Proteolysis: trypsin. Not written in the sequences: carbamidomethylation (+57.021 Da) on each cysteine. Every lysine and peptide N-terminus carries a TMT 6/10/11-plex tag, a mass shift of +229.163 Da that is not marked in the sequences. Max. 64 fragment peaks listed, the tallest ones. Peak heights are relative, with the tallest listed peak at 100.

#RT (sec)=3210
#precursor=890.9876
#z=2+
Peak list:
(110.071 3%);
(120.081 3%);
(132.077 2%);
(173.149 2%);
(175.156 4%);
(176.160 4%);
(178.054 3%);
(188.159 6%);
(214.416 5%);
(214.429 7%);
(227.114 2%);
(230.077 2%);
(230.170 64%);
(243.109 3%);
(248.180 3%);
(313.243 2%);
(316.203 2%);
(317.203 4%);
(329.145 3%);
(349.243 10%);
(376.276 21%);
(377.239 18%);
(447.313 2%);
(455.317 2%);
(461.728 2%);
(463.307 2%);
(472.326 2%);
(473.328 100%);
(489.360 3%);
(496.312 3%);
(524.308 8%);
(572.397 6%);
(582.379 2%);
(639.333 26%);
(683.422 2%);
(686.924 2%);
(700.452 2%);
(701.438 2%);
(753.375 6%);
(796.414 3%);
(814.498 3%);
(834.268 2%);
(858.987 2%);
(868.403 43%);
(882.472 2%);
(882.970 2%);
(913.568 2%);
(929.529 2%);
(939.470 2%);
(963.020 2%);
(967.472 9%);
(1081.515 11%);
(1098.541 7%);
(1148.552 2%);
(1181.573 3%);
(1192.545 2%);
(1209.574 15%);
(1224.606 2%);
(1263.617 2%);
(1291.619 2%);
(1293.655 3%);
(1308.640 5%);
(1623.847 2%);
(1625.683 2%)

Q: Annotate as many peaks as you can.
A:
376.276 → y1
473.328 → y2
572.397 → y3
700.452 → y4
814.498 → y5
913.568 → y6
377.239 → b1
524.308 → b2
639.333 → b3
753.375 → b4
868.403 → b5
967.472 → b6
1081.515 → b7
1209.574 → b8
1308.640 → b9
455.317 → y2-H2O
683.422 → y4-NH3
1192.545 → b8-NH3
1291.619 → b9-NH3
349.243 → a1
496.312 → a2
939.470 → a6
1181.573 → a8
882.472 → parent-NH3^2+
230.077 → int. DN
243.109 → int. NQ
329.145 → int. NDV
120.081 → imm. F
230.170 → intact tag
882.970 → parent-NH3^2+ M+1

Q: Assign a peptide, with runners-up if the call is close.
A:
  FFDNDVNQVPK (very high, 99%)

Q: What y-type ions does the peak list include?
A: y1, y2, y3, y4, y5 and y6.

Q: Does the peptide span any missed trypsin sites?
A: Missed cleavages: none.

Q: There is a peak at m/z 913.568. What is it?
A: The peak at m/z 913.568 is the ion y6, which here means the last 6 residues (VNQVPK), charge 1+.

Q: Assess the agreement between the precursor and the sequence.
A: m/z calculated: 890.9853. Resulting error: +2.5 ppm.